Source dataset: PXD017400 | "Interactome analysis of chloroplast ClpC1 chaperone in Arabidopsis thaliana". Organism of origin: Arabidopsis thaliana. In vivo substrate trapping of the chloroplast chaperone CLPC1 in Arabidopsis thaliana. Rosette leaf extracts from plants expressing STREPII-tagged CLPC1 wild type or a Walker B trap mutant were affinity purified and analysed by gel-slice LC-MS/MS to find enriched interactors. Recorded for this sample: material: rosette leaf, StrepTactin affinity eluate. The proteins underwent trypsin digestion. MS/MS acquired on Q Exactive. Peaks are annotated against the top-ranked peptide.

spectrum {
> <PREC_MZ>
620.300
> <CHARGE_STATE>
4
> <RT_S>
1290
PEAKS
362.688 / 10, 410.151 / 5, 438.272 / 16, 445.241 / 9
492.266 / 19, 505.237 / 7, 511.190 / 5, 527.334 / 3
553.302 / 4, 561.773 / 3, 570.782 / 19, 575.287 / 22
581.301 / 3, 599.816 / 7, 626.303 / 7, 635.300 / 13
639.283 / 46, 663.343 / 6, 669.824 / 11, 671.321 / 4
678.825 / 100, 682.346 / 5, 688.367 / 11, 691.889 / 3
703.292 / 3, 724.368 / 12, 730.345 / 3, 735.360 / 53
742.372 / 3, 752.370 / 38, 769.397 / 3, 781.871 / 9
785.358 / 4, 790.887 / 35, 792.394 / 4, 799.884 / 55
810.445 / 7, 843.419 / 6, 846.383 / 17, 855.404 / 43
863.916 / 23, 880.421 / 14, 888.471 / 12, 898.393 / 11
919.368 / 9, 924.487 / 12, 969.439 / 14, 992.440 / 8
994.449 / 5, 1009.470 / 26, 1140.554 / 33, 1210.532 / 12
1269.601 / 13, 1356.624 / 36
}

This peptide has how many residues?
Residue count: 20.

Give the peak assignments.
438.272 -> y3 +YKK; 553.302 -> y4 +D; 682.346 -> y5 +E; 810.445 -> y6 +K; 924.487 -> y7 +N; 1140.554 -> y9 +SE; 570.782 -> y9^2; 1269.601 -> y10 +E; 635.300 -> y10^2; 1356.624 -> y11 +S; 678.825 -> y11^2; 735.360 -> y12^2 +I; 799.884 -> y13^2 +E; 863.916 -> y14^2 +Q; 639.283 -> b5; 752.370 -> b6 +I; 880.421 -> b7 +Q; 1009.470 -> b8 +E; 505.237 -> b8^2; 561.773 -> b9^2 +I; 669.824 -> b11^2 +SE; 626.303 -> y10-H2O^2; 790.887 -> y13-H2O^2; 855.404 -> y14-NH3^2; 575.287 -> b5-CH4SO; 688.367 -> b6-CH4SO; 992.440 -> b8-NH3; 724.368 -> a6; 511.190 -> int(TFDM[+15.9949])

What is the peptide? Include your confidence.
- KTFDM[+15.9949]IQEISESENKEDYKK (99%)

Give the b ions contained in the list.
b5, b6, b7, b8, b9 and b11.

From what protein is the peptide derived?
Heat shock protein 90-5, chloroplastic (HSP90-5, Q9SIF2), residues 460 to 479; number of other genes with the same peptide: 2.

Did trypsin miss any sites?
Missed sites: 3, after K1, K15 and K19.